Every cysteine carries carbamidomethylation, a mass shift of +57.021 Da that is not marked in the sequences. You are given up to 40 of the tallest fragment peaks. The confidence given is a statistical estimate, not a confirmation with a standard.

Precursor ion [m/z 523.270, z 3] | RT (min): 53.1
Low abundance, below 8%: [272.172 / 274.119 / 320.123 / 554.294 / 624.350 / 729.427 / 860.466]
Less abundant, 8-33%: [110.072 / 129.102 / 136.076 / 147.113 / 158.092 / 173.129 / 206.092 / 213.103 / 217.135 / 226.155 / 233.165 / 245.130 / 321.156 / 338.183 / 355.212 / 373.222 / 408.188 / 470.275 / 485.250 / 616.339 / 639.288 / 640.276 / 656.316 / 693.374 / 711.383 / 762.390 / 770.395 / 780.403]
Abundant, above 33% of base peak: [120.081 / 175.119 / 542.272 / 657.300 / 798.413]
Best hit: KPFPPGSSIN[Deamidated]GFYR
Reliability: 0.90
Modifications: deamidation on N10
Monoisotopic mass: 1566.7831 Da
Matched intensity: 71%
Protein: NTR domain-containing protein (DPMN_172131, A0A9D4E2J1)
Species: Dreissena polymorpha
Peak assignments:
120.08: F immonium
136.08: Y immonium
158.09: y1-NH3+
175.12: y1+
217.14: int(PF-CO)
226.16: b2+
245.13: int(PF)
320.12: int(N[Deamidated]GF)
321.16: y2-NH3+
338.18: y2+
355.21: b3-H2O+
373.22: b3+
470.28: b4+
485.25: y3+
542.27: y4+
624.35: b6+
640.28: y5-NH3+
657.30: y5+
693.37: b7-H2O+
711.38: b7+
780.40: b8-H2O+
798.41: b8+

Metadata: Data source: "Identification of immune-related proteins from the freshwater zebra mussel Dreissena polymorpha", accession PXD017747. The analysed material came from Dreissena polymorpha. The study looks for immune proteins of the zebra mussel Dreissena polymorpha by exposing pooled hemolymph ex vivo for 4 h to the protozoan Cryptosporidium parvum or to RNA poly I:C (a virus mimic), against unexposed controls. Hemocytes and plasma were analysed separately by label-free shotgun proteomics, with five replicates per condition and compartment. Proteins were subjected to digestion with trypsin. MS used: Q Exactive HF.